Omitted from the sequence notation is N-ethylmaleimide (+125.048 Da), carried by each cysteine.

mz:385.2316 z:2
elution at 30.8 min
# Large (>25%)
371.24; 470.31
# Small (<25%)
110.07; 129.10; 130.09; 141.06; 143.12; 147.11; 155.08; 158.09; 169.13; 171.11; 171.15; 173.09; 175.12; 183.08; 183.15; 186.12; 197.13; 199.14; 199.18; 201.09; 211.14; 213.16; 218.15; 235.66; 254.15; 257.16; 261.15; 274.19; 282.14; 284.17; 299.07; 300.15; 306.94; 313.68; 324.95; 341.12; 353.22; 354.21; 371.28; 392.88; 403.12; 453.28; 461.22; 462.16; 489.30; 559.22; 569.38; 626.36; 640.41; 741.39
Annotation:
- 175.12: y1
- 274.19: y2
- 371.24: y3
- 470.31: y4
- 235.66: y4²⁺
- 569.38: y5
- 640.41: y6
- 201.09: b2
- 300.15: b3
- 158.09: y1-NH3
- 257.16: y2-NH3
- 354.21: y3-NH3
- 453.28: y4-NH3
- 183.08: b2-H2O
- 282.14: b3-H2O
- 173.09: a2
- 143.12: internal AV-CO
- 169.13: internal VP-CO
- 171.11: internal AV
- 171.15: internal VV-CO
- 197.13: internal VP
- 199.14: internal VV
Leading candidate: EAVVPVR
Est. probability: 99%
PTMs: none; Monoisotopic mass: 768.4494 Da; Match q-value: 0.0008

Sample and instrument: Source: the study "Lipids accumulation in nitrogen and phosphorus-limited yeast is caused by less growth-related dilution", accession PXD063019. The study covers Yarrowia lipolytica and Rhodotorula toruloides. Recorded for this sample: strain: IFO0880; material: cells; method: label-free data-dependent acquisition, Orbitrap Fusion Lumos. The protein sample was treated with trypsin for digestion. Fragmentation was carried out by HCD.